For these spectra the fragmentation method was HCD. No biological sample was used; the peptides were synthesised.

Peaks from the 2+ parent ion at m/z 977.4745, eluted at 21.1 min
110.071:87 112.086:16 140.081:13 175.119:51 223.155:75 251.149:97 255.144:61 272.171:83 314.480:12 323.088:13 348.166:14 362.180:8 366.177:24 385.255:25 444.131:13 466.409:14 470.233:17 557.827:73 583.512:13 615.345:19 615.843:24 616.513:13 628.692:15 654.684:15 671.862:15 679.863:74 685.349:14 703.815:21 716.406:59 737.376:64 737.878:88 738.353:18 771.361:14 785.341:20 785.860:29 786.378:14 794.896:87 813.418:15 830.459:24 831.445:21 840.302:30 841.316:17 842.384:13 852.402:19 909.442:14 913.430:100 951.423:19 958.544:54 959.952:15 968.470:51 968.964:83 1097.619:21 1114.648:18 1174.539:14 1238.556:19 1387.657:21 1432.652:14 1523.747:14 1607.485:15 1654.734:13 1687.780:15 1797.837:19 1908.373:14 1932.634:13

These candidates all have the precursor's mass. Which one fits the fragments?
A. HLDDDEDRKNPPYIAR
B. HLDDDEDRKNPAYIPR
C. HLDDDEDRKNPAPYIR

B

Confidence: 99%
Peak labels: 175.119 -> y1 | 272.171 -> y2 | 385.255 -> y3 | 716.406 -> y6 | 830.459 -> y7 | 958.544 -> y8 | 1114.648 -> y9 | 557.827 -> y9^2 | 615.345 -> y10^2 | 679.863 -> y11^2 | 737.376 -> y12^2 | 794.896 -> y13^2 | 852.402 -> y14^2 | 251.149 -> b2 | 366.177 -> b3 | 840.302 -> b7 | 1238.556 -> b10 | 703.815 -> b12^2 | 785.341 -> b13^2 | 255.144 -> y2-NH3 | 813.418 -> y7-NH3 | 1097.619 -> y9-NH3 | 786.378 -> y13-NH3^2 | 348.166 -> b3-H2O | 223.155 -> a2 | 968.470 -> p-H2O^2 | 968.964 -> p-NH3^2 | 110.071 -> imm. H | 112.086 -> imm. R-NH3 | 615.843 -> y10^2 13C | 737.878 -> y12^2 13C